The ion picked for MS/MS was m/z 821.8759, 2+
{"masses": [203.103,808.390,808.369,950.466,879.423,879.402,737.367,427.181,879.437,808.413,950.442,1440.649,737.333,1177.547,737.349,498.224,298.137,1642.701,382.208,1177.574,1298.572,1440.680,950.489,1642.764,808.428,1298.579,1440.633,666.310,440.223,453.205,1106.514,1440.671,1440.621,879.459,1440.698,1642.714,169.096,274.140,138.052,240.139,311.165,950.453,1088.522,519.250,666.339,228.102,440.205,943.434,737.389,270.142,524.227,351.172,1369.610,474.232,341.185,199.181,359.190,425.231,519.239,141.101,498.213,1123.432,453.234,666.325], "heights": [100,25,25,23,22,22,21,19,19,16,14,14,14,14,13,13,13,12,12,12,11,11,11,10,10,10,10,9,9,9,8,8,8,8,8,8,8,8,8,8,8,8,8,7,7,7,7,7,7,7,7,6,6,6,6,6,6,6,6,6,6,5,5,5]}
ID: APAEEPAAAAASSACAAPS (confidence 0.99)
Modifications: none; Measured neutral mass: 1641.737 Da
Fragment assignments: 141.101 = a2, 169.096 = b2, 203.103 = y2, 240.139 = b3, 274.140 = y3, 351.172 = b4-H2O, 382.208 = int. PAAAA, 427.181 = int. PAEE, 498.224 = b5, 666.310 = b7, 737.349 = b8, 808.390 = b9, 879.423 = b10, 950.453 = b11, 1106.514 = b13-H2O, 1177.547 = b14-H2O, 1298.572 = b15, 1369.610 = b16, 1440.649 = b17

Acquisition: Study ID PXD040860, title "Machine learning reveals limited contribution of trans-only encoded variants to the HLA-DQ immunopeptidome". The sample was obtained from Homo sapiens. The sample: run type: fraction series; strain: IHW09090; material: HLA-homozygous B lymphoblastoid cells; medium: RPMI with 15% fetal bovine serum and sodium pyruvate; extract: HLA-DQ-bound peptides (SPVL3 antibody affinity eluate); fraction: RP-HPLC fraction 18. No protease digestion was performed before the peptides were measured. Instrument | TripleTOF 5600.